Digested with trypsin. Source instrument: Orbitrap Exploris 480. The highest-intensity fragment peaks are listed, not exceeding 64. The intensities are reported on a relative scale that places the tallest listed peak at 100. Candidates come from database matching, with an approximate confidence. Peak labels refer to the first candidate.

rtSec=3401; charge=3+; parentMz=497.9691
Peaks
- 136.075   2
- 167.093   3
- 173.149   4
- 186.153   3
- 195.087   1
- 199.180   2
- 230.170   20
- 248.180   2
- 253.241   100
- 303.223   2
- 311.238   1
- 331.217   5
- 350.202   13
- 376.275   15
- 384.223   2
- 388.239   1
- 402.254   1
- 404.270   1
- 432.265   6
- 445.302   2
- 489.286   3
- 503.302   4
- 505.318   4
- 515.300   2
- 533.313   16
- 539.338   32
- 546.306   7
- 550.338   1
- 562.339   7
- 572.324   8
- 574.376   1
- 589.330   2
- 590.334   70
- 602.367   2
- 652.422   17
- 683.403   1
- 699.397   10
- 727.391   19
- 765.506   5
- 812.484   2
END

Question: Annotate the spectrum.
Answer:
| m/z | ion |
|---|---|
| 136.08 | Imm-Y |
| 167.09 | int(GH-CO) |
| 195.09 | int(GH) |
| 230.17 | intact tag |
| 303.22 | a1+ |
| 331.22 | b1+ |
| 376.28 | y1+ |
| 404.27 | a2+ |
| 432.27 | b2+ |
| 505.32 | a3+ |
| 515.30 | b3-H2O+ |
| 533.31 | b3+ |
| 539.34 | y2+ |
| 562.34 | a4+ |
| 572.32 | b4-H2O+ |
| 590.33 | b4+ |
| 652.42 | y3+ |
| 699.40 | a5+ |
| 727.39 | b5+ |
| 765.51 | y4+ |

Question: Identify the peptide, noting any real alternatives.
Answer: (+229.16)-TTTGHLIYK(+229.16)
Confidence: 99%